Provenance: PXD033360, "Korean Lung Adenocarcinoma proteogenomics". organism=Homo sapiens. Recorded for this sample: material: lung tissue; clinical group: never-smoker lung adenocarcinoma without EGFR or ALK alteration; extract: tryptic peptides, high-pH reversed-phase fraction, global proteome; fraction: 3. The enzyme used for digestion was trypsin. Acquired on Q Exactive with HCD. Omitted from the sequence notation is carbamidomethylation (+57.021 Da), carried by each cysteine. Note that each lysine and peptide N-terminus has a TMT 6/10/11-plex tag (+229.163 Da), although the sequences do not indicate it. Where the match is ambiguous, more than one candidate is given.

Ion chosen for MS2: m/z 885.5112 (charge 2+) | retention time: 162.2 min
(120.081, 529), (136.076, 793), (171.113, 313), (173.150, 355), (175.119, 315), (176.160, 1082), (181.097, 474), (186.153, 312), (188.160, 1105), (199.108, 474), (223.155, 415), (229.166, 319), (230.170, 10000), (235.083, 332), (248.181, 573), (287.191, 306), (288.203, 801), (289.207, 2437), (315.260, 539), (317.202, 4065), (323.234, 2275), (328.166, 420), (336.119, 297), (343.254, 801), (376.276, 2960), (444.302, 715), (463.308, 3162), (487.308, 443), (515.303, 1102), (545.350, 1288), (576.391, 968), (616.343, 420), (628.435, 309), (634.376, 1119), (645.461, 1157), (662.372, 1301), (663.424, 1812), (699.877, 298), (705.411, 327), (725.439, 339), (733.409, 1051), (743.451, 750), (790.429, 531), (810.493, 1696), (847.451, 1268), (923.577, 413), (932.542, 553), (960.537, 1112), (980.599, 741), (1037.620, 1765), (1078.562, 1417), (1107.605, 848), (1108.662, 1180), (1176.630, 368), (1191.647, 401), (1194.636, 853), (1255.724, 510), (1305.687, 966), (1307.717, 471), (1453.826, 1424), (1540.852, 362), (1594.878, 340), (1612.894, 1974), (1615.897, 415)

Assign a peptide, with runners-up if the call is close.
- SPTFAGGLFSISK, high

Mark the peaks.
230.170 is cleaved tag; 317.202 is b1; 463.308 is y2; 376.276 is y1; 289.207 is a1; 663.424 is y4; 1037.620 is y8; 810.493 is y5; 1453.826 is y12; 662.372 is b4; 847.451 is b7; 1108.662 is y9; 634.376 is a4; 960.537 is b8; 515.303 is b3; 733.409 is b5; 576.391 is y3; 1194.636 is b10; 1107.605 is b9; 980.599 is y7; 932.542 is a8; 790.429 is b6; 120.081 is Imm-F; 1255.724 is y10; 181.097 is PT-H2O internal; 199.108 is PT internal; 1307.717 is b11; 487.308 is a3; 923.577 is y6; 1176.630 is b10-H2O; 705.411 is a5; 171.113 is GL internal